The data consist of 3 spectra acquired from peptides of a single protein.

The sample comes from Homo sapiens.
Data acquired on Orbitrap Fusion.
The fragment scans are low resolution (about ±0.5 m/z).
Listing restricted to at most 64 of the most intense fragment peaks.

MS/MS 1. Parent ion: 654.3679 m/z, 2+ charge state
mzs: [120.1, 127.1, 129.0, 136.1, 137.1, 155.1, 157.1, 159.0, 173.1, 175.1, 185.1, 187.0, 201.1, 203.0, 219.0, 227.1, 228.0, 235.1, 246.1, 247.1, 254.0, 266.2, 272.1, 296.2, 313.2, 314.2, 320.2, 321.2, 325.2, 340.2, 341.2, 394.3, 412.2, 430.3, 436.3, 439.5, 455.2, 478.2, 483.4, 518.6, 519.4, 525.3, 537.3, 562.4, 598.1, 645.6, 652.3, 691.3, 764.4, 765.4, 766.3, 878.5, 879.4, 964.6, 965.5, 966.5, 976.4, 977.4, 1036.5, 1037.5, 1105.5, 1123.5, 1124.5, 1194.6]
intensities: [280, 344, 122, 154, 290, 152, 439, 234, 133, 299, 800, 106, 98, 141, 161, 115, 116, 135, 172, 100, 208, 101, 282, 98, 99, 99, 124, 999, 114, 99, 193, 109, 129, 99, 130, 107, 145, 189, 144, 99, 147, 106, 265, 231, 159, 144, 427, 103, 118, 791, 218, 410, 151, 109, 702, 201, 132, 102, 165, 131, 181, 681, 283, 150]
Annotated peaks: 321.2 is y2 +K[Label:13C(6)15N(2)]R[Label:13C(6)15N(4)]; 436.3 is y3 +D; 537.3 is y4 +T; 652.3 is y5 +D; 765.4 is y6 +L; 878.5 is y7 +L; 965.5 is y8 +S; 483.4 is y8^2; 1036.5 is y9 +A; 1123.5 is y10 +S; 1194.6 is y11 +A; 272.1 is b3 +LAS; 430.3 is b5 +AS; 254.0 is b3-18; 325.2 is b4-18; 412.2 is b5-18; 525.3 is b6-18; 157.1 is a2; 185.1 is y1 or b2; 562.4 is y10^2 or b11^2; 1105.5 is b11-18 or y10-18; 645.6 is parent-18^2; 766.3 is y6 M+1; 879.4 is y7 M+1; 966.5 is y8 M+1; 1037.5 is y9 M+1; 1124.5 is y10 M+1
Sequences that fit: {"LASASLLDTDK[Label:13C(6)15N(2)]R[Label:13C(6)15N(4)]": "99%"}

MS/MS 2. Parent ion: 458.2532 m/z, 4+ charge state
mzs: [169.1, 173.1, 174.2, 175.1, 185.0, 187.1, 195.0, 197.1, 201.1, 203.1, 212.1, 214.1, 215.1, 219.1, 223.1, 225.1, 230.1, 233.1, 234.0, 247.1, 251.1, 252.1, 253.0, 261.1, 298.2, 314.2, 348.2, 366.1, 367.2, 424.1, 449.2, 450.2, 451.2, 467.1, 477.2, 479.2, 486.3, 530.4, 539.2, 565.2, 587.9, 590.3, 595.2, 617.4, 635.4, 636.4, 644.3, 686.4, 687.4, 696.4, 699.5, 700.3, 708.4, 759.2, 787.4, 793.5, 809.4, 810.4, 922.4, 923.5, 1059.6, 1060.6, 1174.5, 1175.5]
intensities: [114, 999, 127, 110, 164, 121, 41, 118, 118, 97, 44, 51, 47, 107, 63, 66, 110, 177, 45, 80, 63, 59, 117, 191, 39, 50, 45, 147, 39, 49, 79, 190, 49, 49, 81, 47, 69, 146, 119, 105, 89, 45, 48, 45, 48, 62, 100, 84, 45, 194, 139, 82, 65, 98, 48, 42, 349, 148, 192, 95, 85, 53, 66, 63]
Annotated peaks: 185.0 is y1 +R[Label:13C(6)15N(4)]; 450.2 is y3 +K[Label:13C(6)15N(2)]E; 565.2 is y4 +D; 696.4 is y5 +M; 809.4 is y6 +L; 922.4 is y7 +I; 1059.6 is y8 +H; 530.4 is y8^2; 1174.5 is y9 +D; 587.9 is y9^2; 644.3 is y10^2 +I; 708.4 is y11^2 +Q; 201.1 is b2 +SI; 635.4 is y10-18^2; 699.5 is y11-18^2; 173.1 is a2; 759.2 is y12^2 or b13^2; 451.2 is y3 M+1; 810.4 is y6 M+1; 923.5 is y7 M+1; 1060.6 is y8 M+1
Sequences that fit: {"SILTQIDHILMDK[Label:13C(6)15N(2)]ER[Label:13C(6)15N(4)]": "99%"}

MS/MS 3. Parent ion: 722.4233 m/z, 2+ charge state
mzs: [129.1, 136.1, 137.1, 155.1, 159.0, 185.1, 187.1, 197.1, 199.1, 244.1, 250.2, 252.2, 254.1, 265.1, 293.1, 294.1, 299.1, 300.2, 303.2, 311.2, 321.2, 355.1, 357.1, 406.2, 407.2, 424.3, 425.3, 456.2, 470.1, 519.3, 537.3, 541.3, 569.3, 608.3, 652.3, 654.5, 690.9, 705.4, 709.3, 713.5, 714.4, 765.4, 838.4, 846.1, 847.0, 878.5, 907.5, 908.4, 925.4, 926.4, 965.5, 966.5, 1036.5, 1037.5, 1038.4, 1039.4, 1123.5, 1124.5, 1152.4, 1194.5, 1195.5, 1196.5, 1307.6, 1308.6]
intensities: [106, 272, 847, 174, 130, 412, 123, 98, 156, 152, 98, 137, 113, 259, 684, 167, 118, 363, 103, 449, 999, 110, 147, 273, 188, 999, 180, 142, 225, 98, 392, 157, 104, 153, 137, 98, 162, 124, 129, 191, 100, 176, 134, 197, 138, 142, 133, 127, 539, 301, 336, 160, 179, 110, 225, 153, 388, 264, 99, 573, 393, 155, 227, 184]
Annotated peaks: 185.1 is y1 +R[Label:13C(6)15N(4)]; 537.3 is y4 +TDK[Label:13C(6)15N(2)]; 652.3 is y5 +D; 765.4 is y6 +L; 878.5 is y7 +L; 965.5 is y8 +S; 1036.5 is y9 +A; 1123.5 is y10 +S; 1194.5 is y11 +A; 1307.6 is y12 +L; 654.5 is y12^2; 250.2 is b2 +K[Label:13C(6)15N(2)]L; 907.5 is b9; 293.1 is a3; 303.2 is b3-18 or y2-18; 321.2 is y2 or b3; 713.5 is parent-18^2; 966.5 is y8 M+1; 1037.5 is y9 M+1; 1124.5 is y10 M+1; 1195.5 is y11 M+1; 1308.6 is y12 M+1
Sequences that fit: {"K[Label:13C(6)15N(2)]LASASLLDTDK[Label:13C(6)15N(2)]R[Label:13C(6)15N(4)]": "99%"}

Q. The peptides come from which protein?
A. Protein AATF (AATF, Q9NY61).

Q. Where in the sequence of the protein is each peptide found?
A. KLASASLLDTDKR (58-70), LASASLLDTDKR (59-70), SILTQIDHILMDKER (391-405).

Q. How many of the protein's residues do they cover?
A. 28 of 560 residues; coverage 5%.